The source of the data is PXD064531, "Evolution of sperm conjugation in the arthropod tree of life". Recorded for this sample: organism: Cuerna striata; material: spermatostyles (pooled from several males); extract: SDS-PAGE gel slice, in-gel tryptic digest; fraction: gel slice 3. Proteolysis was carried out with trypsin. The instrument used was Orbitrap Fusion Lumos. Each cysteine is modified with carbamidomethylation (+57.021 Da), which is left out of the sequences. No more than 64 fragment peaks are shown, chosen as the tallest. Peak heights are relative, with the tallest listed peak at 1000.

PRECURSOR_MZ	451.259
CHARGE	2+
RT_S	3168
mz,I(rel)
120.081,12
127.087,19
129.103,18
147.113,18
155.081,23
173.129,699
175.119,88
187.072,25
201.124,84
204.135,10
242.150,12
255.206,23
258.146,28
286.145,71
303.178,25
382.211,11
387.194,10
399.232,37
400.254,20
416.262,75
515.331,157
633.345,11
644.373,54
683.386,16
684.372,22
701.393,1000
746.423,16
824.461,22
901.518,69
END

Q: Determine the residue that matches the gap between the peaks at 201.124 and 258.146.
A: The two peaks differ by 57.022; this matches glycine (G), residue mass 57.021.

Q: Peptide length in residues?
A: Number of residues: 8.

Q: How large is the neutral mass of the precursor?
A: Subtract 1.00728 from the m/z and multiply the result by 2: 900.503 Da.

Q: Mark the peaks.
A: y(1)+ +R (175.119), y(2)+ +Q (303.178), y(3)+ +L (416.262), y(4)+ +V (515.331), y(5)+ +E (644.373), y(6)+ +G (701.393), b(2)+ +SI (201.124), b(3)+ +G (258.146), y(3)-NH3+ (399.232), y(6)-H2O+ (683.386), y(6)-NH3+ (684.372), a(2)+ (173.129), int GE (187.072), int LQ (242.150)

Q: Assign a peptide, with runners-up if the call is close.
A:
  SIGEVLQR [very high, 99%]